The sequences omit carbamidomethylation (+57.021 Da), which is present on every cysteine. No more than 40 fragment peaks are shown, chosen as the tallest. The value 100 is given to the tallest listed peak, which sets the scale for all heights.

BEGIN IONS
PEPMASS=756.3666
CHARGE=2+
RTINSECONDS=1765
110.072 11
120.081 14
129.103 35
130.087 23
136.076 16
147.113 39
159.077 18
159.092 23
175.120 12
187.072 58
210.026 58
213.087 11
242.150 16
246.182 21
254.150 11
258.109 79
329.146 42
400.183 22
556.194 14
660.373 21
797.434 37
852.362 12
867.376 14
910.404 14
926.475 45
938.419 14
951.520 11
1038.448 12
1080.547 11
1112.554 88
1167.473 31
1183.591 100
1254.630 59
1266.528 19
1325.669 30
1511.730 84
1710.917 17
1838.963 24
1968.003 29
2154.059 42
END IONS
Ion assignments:
* 110.07 = imm H
* 129.10 = y1-H2O
* 130.09 = y1-NH3
* 147.11 = y1
* 159.08 = a2
* 159.09 = imm W
* 187.07 = b2
* 246.18 = y2
* 258.11 = b3
* 329.15 = b4
* 400.18 = b5
* 660.37 = y5
* 797.43 = y6
* 852.36 = b8
* 926.48 = y7
* 1038.45 = b9
* 1112.55 = y8
* 1183.59 = y9
* 1254.63 = y10
* 1325.67 = y11
* 1511.73 = prec
Possible sequences: {"DAAAAWEHWEVVK": "99%"}
Molecular formula: C70H98N18O20
Calculated monoisotopic mass: 1510.7205 Da
Cleavages seen: 10 of 12
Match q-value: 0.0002
Protein match: Peroxidase ppod1, putative (ACA1_285580, L8H6R4)
Location: 28-40
Species: Acanthamoeba castellanii
Observed mass: 1510.719 Da
Order not shown by the fragments: D1-A2, E10-V11

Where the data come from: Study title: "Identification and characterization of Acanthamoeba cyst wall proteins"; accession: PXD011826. The sample comes from Acanthamoeba castellanii str. Neff. Sample details: strain: Neff; material: purified mature cyst walls. Digestion was done with trypsin.